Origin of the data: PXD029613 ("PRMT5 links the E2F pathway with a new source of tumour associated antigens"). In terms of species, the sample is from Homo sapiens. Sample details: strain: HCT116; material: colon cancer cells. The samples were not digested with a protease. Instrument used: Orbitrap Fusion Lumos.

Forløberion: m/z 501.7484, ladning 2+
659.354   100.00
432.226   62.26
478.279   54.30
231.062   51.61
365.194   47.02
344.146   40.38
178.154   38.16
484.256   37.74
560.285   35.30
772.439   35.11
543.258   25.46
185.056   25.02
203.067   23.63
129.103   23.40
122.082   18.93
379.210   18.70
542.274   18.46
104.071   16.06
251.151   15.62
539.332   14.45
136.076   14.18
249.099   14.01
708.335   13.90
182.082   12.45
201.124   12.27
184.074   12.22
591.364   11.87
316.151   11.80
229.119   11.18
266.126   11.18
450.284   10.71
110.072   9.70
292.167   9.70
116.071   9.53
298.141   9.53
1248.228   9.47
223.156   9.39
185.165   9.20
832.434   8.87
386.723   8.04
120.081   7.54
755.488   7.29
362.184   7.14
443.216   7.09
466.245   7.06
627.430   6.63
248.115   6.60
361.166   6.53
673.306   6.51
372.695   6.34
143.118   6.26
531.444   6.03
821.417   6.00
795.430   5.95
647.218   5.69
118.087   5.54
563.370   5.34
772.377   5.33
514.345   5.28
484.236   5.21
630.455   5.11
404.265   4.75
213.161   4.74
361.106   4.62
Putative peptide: DDIVQHIY, 99%
Chemical formula: C45H67N11O15 | Error: +0.4 ppm | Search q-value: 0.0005 | From protein: Sperm-associated antigen 5 (SPAG5, Q96R06) | Species: Homo sapiens
Interpreted peaks:
659.354   100.00 (y5)
432.226   62.26 (y3)
478.279   54.30 (int IVQH)
231.062   51.61 (b2)
365.194   47.02 (int VQH)
344.146   40.38 (b3)
178.154   38.16 (none)
484.256   37.74 (none)
560.285   35.30 (y4)
772.439   35.11 (y6)
543.258   25.46 (y4-NH3)
185.056   25.02 (none)
203.067   23.63 (a2)
129.103   23.40 (none)
122.082   18.93 (none)
379.210   18.70 (int QHI)
542.274   18.46 (y4-H2O)
104.071   16.06 (none)
251.151   15.62 (int HI)
539.332   14.45 (none)
136.076   14.18 (immonium Y)
249.099   14.01 (none)
708.335   13.90 (b6)
182.082   12.45 (y1)
201.124   12.27 (int DI-CO)
184.074   12.22 (none)
591.364   11.87 (none)
316.151   11.80 (a3)
229.119   11.18 (int DI)
266.126   11.18 (int QH)
450.284   10.71 (none)
110.072   9.70 (immonium H)
292.167   9.70 (none)
116.071   9.53 (none)
298.141   9.53 (none)
1248.228   9.47 (none)
223.156   9.39 (int HI-CO)
185.165   9.20 (int IV-CO)
832.434   8.87 (none)
386.723   8.04 (y6^2+)
120.081   7.54 (none)
755.488   7.29 (none)
362.184   7.14 (none)
443.216   7.09 (b4)
466.245   7.06 (none)
627.430   6.63 (none)
248.115   6.60 (none)
361.166   6.53 (none)
673.306   6.51 (none)
372.695   6.34 (none)
143.118   6.26 (none)
531.444   6.03 (none)
821.417   6.00 (b7)
795.430   5.95 (none)
647.218   5.69 (none)
118.087   5.54 (none)
563.370   5.34 (none)
772.377   5.33 (none)
514.345   5.28 (none)
484.236   5.21 (none)
630.455   5.11 (none)
404.265   4.75 (none)
213.161   4.74 (int IV)
361.106   4.62 (none)